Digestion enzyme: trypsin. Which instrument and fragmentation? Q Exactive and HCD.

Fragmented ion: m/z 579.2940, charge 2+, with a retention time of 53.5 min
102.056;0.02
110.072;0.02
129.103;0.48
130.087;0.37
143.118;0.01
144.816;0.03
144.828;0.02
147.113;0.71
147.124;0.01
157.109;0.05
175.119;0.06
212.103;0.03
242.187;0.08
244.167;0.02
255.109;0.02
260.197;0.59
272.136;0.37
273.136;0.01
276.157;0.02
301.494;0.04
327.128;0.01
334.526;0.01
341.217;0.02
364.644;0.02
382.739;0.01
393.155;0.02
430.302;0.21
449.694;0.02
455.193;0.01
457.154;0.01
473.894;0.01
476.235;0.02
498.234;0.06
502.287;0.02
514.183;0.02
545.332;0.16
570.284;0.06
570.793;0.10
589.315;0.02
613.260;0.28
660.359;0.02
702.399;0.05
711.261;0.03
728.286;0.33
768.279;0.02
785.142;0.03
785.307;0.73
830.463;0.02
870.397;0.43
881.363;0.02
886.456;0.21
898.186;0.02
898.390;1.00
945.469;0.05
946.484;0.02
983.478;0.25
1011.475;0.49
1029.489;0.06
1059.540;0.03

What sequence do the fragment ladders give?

Converting the precursor at m/z 579.2940 (2+) to neutral mass gives 1156.573 Da.

Reading from the C-terminal end, the y series starts at water plus a proton (19.018):
y1 147.113: +128.095 = K
y2 260.197: +113.084 = L/I
y4 430.302: +170.105 = a gap, perhaps A + V, or G + L/I
y5 545.332: +115.030 = D
y6 660.359: +115.027 = D
y8 886.456: +226.097 = a gap, perhaps E + P
What is left from the last y ion to MH+: 271.12 = a gap, perhaps D + R

From a start of one proton (1.007), the b ions read from the N-terminal end:
b2 272.136: +271.129 = a gap, perhaps D + R
b4 498.234: +226.098 = a gap, perhaps E + P
b5 613.260: +115.026 = D
b6 728.286: +115.026 = D
b7 785.307: +57.021 = G
b8 898.390: +113.083 = L/I
b9 1011.475: +113.085 = L/I
End of the b ladder to MH+ - H2O: 128.10 = K

Partial sequence: [271.129][226.098]DDGLLK. I and L are not distinguished.

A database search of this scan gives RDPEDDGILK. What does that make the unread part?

The gap of 271.129 is RD, calculated 271.128.
The gap of 226.098 is PE, calculated 226.095.
Total: 1156.572 Da calculated, 1156.573 Da from the precursor.

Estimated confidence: very strong
What each peak is:
- Imm-E, 102.06
- y1-H2O, 129.10
- y1-NH3, 130.09
- y1, 147.11
- y2-H2O, 242.19
- b2-NH3, 255.11
- y2, 260.20
- b2, 272.14
- b6²⁺, 364.64
- b7²⁺, 393.16
- y4, 430.30
- b8²⁺, 449.69
- internal DPED, 457.15
- b4, 498.23
- y5, 545.33
- precursor-H2O²⁺, 570.28
- b5, 613.26
- y6, 660.36
- b6-NH3, 711.26
- b6, 728.29
- b7-NH3, 768.28
- b7, 785.31
- a8, 870.40
- b8-NH3, 881.36
- y8, 886.46
- b8, 898.39
- y9-H2O, 983.48
- b9, 1011.48